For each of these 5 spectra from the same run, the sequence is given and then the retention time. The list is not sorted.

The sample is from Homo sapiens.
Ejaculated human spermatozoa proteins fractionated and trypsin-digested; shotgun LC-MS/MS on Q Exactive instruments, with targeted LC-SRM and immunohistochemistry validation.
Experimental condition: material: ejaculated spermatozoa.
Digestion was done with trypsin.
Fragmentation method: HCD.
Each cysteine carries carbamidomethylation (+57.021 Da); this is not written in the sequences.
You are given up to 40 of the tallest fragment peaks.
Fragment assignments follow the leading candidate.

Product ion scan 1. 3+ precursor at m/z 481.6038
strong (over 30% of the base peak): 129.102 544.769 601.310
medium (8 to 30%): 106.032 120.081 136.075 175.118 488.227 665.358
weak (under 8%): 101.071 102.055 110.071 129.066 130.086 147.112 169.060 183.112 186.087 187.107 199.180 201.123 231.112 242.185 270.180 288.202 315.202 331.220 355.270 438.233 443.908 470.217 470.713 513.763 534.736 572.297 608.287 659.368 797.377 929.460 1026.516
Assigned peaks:
175.118  y1 +R
331.220  y2 +R
488.227  y7(2+)
544.769  y8(2+) +L
601.310  y9(2+) +L
665.358  y10(2+) +K
443.908  y10(3+)
242.185  b2 +LK
355.270  b3 +L
101.071  immonium Q
102.055  immonium E
Possible peptides: {"LKLLQEEEERR": "99%"}
Eluted at 25.6 min

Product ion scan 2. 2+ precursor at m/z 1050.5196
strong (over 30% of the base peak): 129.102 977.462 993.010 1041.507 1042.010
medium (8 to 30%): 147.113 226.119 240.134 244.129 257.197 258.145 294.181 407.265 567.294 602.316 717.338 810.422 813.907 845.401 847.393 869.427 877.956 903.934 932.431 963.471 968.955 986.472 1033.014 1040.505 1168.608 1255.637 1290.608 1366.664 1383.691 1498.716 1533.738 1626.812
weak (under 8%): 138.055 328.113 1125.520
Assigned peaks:
147.113  y1 +K
294.181  y2 +F
407.265  y3 +L
567.294  y4 +C
810.422  y7 +GSV
1040.505  y9 +TE
1168.608  y10 +K
1255.637  y11 +S
1383.691  y12 +Q
1498.716  y13 +D
1626.812  y14 +K
813.907  y14(2+)
877.956  y15(2+) +K
993.010  y17(2+) +TE
602.316  b5
717.338  b6 +D
845.401  b7 +Q
932.431  b8 +S
1290.608  b11 +KTE
1533.738  b14 +GSV
847.393  b15(2+) +C
903.934  b16(2+) +L
977.462  b17(2+) +F
129.102  y1-18
1366.664  y12-17
328.113  b3-18
968.955  b17-17(2+)
1041.507  parent-18(2+)
1042.010  parent-17(2+)
240.134  internal EK-18
244.129  internal KD
257.197  internal KK
258.145  internal EK
Possible peptides: {"DTEKKDQSKTEGSVCLFK": "99%"}
Eluted at 25.9 min

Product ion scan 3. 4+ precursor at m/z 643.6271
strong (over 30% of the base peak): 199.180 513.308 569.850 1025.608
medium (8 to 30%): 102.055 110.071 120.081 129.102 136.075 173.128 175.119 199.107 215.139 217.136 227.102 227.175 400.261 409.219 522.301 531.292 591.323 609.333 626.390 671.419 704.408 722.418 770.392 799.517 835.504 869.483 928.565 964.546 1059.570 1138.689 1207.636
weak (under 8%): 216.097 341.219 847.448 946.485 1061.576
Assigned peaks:
175.119  y1 +R
671.419  y6
799.517  y7 +K
400.261  y7(2+)
1025.608  y9 +PE
513.308  y9(2+)
1138.689  y10 +L
569.850  y10(2+)
626.390  y11(2+) +L
409.219  b4
522.301  b5 +I
609.333  b6 +S
722.418  b7 +L
835.504  b8 +L
964.546  b9 +E
1207.636  b11 +EN
591.323  b6-18
704.408  b7-18
173.128  a2
199.107  internal PE-28
199.180  internal LL-28
227.102  internal PE
227.175  internal LL
341.219  internal NLL
102.055  immonium E
110.071  immonium H
Possible peptides: {"ISAHISLLEENLLLPEKGNVLLR": "99%"}
Eluted at 69.9 min

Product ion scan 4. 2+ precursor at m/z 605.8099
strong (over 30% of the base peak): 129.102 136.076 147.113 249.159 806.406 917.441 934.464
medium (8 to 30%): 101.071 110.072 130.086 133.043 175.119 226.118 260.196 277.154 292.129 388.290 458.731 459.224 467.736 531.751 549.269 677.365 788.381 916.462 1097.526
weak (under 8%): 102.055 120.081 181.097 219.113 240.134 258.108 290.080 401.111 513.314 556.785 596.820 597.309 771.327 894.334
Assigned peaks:
147.113  y1 +K
260.196  y2 +L
388.290  y3 +K
677.365  y5 +CE
806.406  y6 +E
934.464  y7 +Q
467.736  y7(2+)
1097.526  y8 +Y
549.269  y8(2+)
277.154  b2 +LY
129.102  y1-18
130.086  y1-17
916.462  y7-18
917.441  y7-17
458.731  y7-18(2+)
459.224  y7-17(2+)
249.159  a2
258.108  internal QE
290.080  internal EC
292.129  internal YQ
101.071  immonium Q
102.055  immonium E
133.043  immonium C(cam)
136.076  immonium Y
Possible peptides: {"LYQECEKLK": "99%"}
Eluted at 14.1 min

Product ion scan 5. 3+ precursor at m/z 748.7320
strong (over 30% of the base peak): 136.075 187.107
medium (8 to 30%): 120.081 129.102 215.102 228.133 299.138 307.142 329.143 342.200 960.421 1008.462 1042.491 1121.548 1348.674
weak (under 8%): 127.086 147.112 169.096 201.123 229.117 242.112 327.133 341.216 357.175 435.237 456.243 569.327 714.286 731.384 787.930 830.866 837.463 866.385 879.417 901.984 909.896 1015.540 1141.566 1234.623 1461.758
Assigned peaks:
147.112  y1 +K
307.142  y2 +C
435.237  y3 +K
879.417  y7
1008.462  y8 +E
1121.548  y9 +L
1234.623  y10 +L
1348.674  y11 +N
1461.758  y12 +I
731.384  y12(2+)
787.930  y13(2+) +L
837.463  y14(2+) +V
901.984  y15(2+) +E
1015.540  y18(2+) +GGL
215.102  b2 +DV
329.143  b4 +GG
129.102  y1-18
187.107  a2
201.123  internal EV-28
228.133  internal IN
229.117  internal EV
341.216  internal LIN
342.200  internal LEV
357.175  internal GGLE
Possible peptides: {"DVGGLEVLINLLETDEVKCK": "99%"}
Eluted at 81.7 min